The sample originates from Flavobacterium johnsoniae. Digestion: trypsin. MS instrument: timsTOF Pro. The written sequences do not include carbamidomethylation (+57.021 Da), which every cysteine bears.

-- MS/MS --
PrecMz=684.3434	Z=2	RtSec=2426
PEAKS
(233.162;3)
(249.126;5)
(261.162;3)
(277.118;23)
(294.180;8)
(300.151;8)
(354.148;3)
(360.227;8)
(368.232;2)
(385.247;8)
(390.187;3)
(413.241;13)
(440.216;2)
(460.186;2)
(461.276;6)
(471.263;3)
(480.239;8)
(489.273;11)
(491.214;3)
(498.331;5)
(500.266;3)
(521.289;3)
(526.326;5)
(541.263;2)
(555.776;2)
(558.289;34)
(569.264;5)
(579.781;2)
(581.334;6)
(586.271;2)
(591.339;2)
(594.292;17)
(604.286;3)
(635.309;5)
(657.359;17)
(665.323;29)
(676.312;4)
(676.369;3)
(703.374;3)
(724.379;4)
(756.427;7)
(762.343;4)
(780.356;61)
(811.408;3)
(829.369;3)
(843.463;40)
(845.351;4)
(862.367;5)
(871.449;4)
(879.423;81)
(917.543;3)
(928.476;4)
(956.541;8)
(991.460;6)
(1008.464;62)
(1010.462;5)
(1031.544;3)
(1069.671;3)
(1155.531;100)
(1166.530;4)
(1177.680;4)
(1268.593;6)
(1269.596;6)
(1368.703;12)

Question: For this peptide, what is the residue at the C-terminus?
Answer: Lysine (K).

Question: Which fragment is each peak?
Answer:
  294.180 y2
  480.239 y4
  594.292 y5
  665.323 y6
  780.356 y7
  879.423 y8
  440.216 y8(2+)
  1008.464 y9
  1155.531 y10
  1268.593 y11
  360.227 b3
  489.273 b4
  703.374 b6
  762.343 y7-H2O
  569.264 y10-H2O(2+)
  471.263 b4-H2O
  461.276 a4
  249.126 int(FE-CO)
  261.162 int(LF)
  277.118 int(FE)
  491.214 int(FEVD)
  1269.596 y11+i

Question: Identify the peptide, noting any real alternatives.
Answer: VLFEVDANGEFK, 0.99
Apparently also in the isolation window: LGELLSVVPAENK [z=2] - b4 413.241, b5 526.326, y5 558.289, y6 657.359, y7 756.427, y8 843.463, y9 956.541